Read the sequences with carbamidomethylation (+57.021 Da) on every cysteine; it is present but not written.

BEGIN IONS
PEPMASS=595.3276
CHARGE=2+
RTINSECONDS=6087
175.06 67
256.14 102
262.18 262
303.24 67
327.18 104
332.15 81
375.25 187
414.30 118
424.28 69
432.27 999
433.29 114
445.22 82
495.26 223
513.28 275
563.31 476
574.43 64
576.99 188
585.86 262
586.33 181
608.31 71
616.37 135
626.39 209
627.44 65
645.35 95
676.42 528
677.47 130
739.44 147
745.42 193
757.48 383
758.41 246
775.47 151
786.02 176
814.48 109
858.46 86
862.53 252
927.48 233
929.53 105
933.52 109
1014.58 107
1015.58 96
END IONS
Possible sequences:
1) AFLLEALEQR (prob. 0.99)
Modified residues: none
Calculated mass: 1188.6503 Da
Explained intensity: 30%
Cleavages seen: 7 of 9
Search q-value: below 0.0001
Taxon: Prymnesium parvum
Observed mass: 1188.641 Da
Residues whose order the peaks leave open: A1-L3
Labelled peaks: 175.06 [y1 +R], 303.24 [y2 +Q], 432.27 [y3 +E], 616.37 [y5 +AL], 745.42 [y6 +E], 858.46 [y7 +L], 332.15 [b3 +AFL], 445.22 [b4 +L], 574.43 [b5 +E], 645.35 [b6 +A], 414.30 [y3-H2O], 586.33 [prec-H2O 2+], 433.29 [y3 iso1]

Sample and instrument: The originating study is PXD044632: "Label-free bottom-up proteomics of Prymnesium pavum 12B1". Species: Prymnesium parvum. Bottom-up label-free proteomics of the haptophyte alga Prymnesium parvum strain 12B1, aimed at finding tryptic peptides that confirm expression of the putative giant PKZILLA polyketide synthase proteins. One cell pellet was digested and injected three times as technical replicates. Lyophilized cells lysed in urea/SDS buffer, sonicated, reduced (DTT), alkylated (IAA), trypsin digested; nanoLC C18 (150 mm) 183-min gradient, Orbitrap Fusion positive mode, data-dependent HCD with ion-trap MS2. Sample details: strain: 12B1; material: lyophilized cell pellet; extract: tryptic peptides (urea/SDS lysate). The peptides come from proteins digested with trypsin. Fragmentation: CID; instrument: Orbitrap Fusion. Fragments were measured at unit resolution, so match them within 0.5 m/z.